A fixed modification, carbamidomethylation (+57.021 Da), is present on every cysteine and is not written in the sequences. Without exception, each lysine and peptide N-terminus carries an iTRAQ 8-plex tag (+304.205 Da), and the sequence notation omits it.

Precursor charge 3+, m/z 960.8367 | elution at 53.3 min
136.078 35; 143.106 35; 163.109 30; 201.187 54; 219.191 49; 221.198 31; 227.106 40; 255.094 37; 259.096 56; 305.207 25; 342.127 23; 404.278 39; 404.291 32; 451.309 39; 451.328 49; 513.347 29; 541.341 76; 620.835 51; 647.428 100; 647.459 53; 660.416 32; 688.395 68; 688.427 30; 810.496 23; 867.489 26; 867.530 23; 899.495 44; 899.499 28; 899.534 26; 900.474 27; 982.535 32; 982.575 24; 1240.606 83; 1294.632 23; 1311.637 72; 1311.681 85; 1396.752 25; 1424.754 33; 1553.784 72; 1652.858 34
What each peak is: 136.078 = Imm-Y; 342.127 = int PED; 404.278 = b1+; 451.309 = y1+; 513.347 = a2+; 541.341 = b2+; 647.428 = y3+; 660.416 = a3+; 688.395 = b3+; 810.496 = y4+; 867.530 = y5+; 899.499 = b5+; 900.474 = b13++; 982.535 = y6+; 1240.606 = b8+; 1294.632 = b9-NH3+; 1311.681 = b9+; 1396.752 = a10+; 1424.754 = b10+; 1553.784 = b11+; 1652.858 = b12+
Matches:
#1 VHFPNPEDAIEVFVDGYPVK: 99%
Calculated monoisotopic mass: 2879.5319 Da
Bonds covered: 15 of 19
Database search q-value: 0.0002
Protein match: NADH dehydrogenase [ubiquinone] iron-sulfur protein 1, mitochondrial (Ahy_A03g011295, A0A445DQB8)
Order taken from the database: P4-N5, P6-D8, P18-V19

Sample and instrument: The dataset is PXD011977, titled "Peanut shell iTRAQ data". Material from Arachis hypogaea was analysed. Experimental condition: run type: fraction series; material: shell; extract: high-pH reversed-phase peptide fraction; itraq channels: mixed treatment conditions. The peptides come from proteins digested with trypsin. Spectrometer: TripleTOF 5600.